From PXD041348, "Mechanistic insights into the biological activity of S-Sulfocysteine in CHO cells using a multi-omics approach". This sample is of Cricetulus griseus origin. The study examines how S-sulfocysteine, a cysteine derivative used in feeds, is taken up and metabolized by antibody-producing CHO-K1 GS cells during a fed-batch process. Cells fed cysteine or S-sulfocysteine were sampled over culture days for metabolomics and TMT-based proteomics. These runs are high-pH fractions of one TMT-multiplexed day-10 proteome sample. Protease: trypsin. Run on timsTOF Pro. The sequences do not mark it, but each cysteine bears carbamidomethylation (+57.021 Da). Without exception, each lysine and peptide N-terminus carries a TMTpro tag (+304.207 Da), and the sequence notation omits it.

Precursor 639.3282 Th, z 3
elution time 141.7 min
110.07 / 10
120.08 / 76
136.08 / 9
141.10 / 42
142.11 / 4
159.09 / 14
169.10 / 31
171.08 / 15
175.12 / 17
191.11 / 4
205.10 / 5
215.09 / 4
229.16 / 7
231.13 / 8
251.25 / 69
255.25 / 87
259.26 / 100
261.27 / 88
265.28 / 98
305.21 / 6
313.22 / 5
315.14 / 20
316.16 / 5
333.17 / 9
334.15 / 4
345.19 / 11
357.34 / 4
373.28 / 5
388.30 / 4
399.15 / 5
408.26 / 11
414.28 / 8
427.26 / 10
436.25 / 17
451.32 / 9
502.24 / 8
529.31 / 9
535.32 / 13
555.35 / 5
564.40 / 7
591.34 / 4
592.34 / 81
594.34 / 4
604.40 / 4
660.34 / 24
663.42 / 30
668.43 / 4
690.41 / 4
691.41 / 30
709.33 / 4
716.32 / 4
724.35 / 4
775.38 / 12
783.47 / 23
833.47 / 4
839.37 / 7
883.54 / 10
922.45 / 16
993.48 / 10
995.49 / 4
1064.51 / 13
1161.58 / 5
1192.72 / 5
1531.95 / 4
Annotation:
- y1 +R, 175.12
- y6, 724.35
- y7 +D, 839.37
- b1 +M, 436.25
- b2 +V, 535.32
- b3 +G, 592.34
- b4 +V, 691.41
- y3-NH3, 316.16
- y5-CH4SO, 529.31
- y9-CH4SO, 993.48
- a1, 408.26
- a4, 663.42
- F immonium, 120.08
- cleaved tag, 305.21
Proposed peptide: MVGVPAAFDMM[Oxidation]LTGR
Reliability: 50%
Runners-up: MVGVPAAFDM[Oxidation]MLTGR [45%]
The fragments leave the site open.
Taxon: Cricetulus griseus | Measured neutral mass: 1914.963 Da